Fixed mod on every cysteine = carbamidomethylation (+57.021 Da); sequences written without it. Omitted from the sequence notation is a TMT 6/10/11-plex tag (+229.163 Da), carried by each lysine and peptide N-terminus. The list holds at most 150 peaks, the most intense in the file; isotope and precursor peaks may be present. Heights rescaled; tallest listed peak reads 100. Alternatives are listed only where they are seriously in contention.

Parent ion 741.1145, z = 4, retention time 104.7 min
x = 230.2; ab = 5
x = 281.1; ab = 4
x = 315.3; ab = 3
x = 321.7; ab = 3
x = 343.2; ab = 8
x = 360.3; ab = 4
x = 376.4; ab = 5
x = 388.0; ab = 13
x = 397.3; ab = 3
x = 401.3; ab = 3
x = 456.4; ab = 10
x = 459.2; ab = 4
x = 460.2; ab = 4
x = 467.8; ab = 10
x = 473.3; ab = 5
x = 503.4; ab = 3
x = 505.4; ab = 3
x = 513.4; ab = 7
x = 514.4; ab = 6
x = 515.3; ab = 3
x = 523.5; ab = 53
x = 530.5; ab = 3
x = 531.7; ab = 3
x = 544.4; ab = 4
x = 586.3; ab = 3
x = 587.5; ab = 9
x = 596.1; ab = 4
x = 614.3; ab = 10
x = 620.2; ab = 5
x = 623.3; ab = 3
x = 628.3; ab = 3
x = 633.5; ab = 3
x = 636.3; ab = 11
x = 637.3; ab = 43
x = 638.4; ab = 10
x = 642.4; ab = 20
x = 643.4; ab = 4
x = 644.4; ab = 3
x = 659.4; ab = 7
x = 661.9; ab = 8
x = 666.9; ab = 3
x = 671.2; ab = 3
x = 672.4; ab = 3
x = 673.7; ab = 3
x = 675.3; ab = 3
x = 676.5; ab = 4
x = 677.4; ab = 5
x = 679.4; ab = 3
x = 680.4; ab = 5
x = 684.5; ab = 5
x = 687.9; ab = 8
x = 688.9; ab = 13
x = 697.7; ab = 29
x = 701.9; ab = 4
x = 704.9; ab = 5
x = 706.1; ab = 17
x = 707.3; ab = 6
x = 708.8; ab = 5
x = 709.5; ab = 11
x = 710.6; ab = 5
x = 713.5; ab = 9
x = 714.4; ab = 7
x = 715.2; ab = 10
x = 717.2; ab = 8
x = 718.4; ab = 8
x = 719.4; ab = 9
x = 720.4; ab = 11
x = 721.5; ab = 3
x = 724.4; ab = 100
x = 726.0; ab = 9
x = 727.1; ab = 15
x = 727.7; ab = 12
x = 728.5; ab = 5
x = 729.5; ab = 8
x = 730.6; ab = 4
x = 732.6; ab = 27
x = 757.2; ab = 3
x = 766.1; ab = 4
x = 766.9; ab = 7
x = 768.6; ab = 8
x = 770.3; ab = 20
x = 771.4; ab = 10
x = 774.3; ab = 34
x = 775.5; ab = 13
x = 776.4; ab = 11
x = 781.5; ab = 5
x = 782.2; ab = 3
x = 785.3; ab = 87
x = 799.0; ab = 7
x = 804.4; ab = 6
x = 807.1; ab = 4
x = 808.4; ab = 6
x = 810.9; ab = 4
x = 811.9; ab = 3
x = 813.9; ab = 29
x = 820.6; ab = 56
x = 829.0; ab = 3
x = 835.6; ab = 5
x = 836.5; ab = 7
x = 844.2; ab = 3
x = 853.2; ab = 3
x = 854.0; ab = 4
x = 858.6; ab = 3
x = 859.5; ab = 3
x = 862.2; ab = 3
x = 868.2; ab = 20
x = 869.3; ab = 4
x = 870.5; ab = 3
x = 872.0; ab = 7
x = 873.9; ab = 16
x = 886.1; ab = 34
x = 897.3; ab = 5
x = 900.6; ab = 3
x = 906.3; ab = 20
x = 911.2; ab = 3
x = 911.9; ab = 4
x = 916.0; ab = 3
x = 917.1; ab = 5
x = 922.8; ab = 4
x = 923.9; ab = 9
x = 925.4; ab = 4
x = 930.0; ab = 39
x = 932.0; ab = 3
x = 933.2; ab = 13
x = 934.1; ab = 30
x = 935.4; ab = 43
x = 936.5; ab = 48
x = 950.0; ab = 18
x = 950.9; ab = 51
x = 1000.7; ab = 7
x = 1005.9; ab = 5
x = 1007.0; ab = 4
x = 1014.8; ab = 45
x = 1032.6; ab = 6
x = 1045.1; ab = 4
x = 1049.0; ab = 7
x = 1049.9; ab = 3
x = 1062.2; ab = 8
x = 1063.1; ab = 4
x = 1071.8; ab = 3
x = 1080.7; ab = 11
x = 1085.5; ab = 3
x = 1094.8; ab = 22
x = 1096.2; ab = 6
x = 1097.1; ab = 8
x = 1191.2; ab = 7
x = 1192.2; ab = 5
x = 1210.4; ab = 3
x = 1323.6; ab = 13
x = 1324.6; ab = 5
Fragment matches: y4 = 523.5, y5 = 637.3, y6 = 774.3, y6++ = 388.0, y8 = 1062.2, y10++ = 661.9, y11++ = 697.7, y19+++ = 873.9, b1 = 343.2, b2 = 456.4, b3 = 513.4, b4 = 642.4, b5 = 770.3, b8++ = 727.7, b9++ = 785.3, b10++ = 820.6, b11++ = 886.1, b12++ = 950.9, b14++ = 1094.8, b16+++ = 813.9, b18+++ = 906.3, b19+++ = 930.0, b13++ or y14++ = 1014.8, y5 isotope = 638.4, b4 isotope = 643.4, b5 isotope = 771.4, y6 isotope = 775.5, y8 isotope = 1063.1
Best hit: LLGEQYYKDAMEQCHNYNAR
Chance of being right: 0.99
Alternatives: none found
PTMs: only the fixed ones
Monoisotopic mass: 2960.4315 Da
Error: -0.9 ppm
Explained intensity: 44%
Cleavages seen: 15 of 19
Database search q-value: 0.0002
Measured neutral mass: 2960.429 Da

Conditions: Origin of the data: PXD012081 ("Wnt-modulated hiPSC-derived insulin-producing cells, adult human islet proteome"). Source organism: Homo sapiens. Digestion: trypsin. Note that the data were acquired on Orbitrap Fusion with CID fragmentation. Fragment masses are of low resolution, good to about 0.5 m/z.